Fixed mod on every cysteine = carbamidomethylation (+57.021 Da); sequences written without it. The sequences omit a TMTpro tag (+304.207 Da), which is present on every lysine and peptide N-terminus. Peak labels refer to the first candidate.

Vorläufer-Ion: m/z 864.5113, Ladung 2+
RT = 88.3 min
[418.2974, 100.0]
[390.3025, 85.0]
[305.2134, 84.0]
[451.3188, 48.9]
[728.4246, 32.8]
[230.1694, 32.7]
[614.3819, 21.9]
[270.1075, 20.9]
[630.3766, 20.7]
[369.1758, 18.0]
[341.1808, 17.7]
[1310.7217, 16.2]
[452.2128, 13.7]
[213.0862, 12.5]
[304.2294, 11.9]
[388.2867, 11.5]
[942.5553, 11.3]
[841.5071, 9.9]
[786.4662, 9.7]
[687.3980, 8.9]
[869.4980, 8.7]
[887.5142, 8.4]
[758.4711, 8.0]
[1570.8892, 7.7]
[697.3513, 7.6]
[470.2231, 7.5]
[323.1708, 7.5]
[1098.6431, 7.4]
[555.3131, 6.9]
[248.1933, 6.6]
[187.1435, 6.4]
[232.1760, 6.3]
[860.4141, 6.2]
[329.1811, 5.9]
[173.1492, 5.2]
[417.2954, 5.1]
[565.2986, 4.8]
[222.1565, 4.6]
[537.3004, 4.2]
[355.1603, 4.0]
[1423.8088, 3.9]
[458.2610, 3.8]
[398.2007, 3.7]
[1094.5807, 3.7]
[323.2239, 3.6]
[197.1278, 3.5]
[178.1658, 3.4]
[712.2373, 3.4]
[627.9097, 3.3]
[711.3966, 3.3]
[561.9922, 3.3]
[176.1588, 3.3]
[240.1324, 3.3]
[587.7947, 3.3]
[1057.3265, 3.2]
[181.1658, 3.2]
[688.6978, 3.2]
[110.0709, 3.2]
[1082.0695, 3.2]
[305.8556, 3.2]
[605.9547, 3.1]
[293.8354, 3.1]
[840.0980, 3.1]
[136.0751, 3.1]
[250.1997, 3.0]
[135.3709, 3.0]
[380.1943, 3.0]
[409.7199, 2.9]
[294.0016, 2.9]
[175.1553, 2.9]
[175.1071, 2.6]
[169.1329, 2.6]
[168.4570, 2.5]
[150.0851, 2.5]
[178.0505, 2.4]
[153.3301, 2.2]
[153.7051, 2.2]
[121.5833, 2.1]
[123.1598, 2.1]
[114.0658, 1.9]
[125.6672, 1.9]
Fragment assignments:
y1	451.3188
y2	614.3819
y3	728.4246
y4	841.5071
y5	942.5553
y7	1098.6431
y9	1310.7217
b1	418.2974
b3	630.3766
b4	687.3980
b5	786.4662
b6	887.5142
y3-NH3	711.3966
b6-H2O	869.4980
a1	390.3025
a5	758.4711
internal PD	213.0862
internal PDG	270.1075
internal TIN	329.1811
internal PDGV	369.1758
internal PDGVT	470.2231
immonium Y	136.0751
whole tag	305.2134
Peptide call: LPDGVTINYK
Assignment confidence: very strong, 99%
Mods: only the fixed ones
Chemical formula: C67[13C]14H132N14[15N]4O22
Calculated mass: 1727.0115 Da
Precursor mass error: -2.0 ppm
Share of listed intensity explained: 66%
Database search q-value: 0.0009
Organism: Mus musculus
Neutral mass: 1727.008 Da
Residues the ladder does not order: P2-D3

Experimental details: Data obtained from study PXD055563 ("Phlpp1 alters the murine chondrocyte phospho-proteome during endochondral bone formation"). organism=Mus musculus. The sample: material: chondrocytes; extract: total protein (unenriched); fraction: 11. Digest: trypsin. MS instrument: Orbitrap Fusion Lumos.